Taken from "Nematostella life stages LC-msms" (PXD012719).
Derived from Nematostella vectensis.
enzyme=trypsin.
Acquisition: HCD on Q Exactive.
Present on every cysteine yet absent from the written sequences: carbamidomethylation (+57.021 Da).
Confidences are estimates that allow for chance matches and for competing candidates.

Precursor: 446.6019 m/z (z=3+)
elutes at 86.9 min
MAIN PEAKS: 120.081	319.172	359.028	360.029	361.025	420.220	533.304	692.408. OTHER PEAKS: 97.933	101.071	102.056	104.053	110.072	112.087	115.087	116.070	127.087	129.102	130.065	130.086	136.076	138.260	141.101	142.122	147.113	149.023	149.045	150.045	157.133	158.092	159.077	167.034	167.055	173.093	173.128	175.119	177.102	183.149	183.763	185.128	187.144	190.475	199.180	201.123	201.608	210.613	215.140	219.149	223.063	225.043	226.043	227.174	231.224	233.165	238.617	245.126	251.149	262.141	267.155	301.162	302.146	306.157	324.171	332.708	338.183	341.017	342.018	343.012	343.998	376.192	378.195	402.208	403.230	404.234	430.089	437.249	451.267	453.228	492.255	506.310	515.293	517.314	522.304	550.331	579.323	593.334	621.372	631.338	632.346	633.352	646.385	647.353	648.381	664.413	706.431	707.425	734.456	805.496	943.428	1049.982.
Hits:
1. VSHLLAALITGSR (99%)
Formula: C59H104N18O17
Calculated monoisotopic mass: 1336.7827 Da
Precursor mass error: +0.9 ppm
Matched intensity: 40%
Bond coverage: 9 of 12
From protein: Talin (NEMVEDRAFT_v1g159935, A7RL15)
Residues: 1980-1992
Protein's organism: Nematostella vectensis
Order not shown by the fragments: V1-H3, G11-S12
Peak identities: 175.119: y(1), 319.172: y(3), 420.220: y(4), 210.613: y(4)++, 533.304: y(5), 267.155: y(5)++, 646.385: y(6), 324.171: b(3), 437.249: b(4), 550.331: b(5), 621.372: b(6), 692.408: b(7), 805.496: b(8), 158.092: y(1)-NH3, 245.126: y(2)-NH3, 301.162: y(3)-H2O, 302.146: y(3)-NH3, 402.208: y(4)-H2O, 201.608: y(4)-H2O++, 515.293: y(5)-H2O, 306.157: b(3)-H2O, 664.413: a(7), 338.183: int(SHL), 451.267: int(SHLL), 110.072: imm H, 112.087: imm R-NH3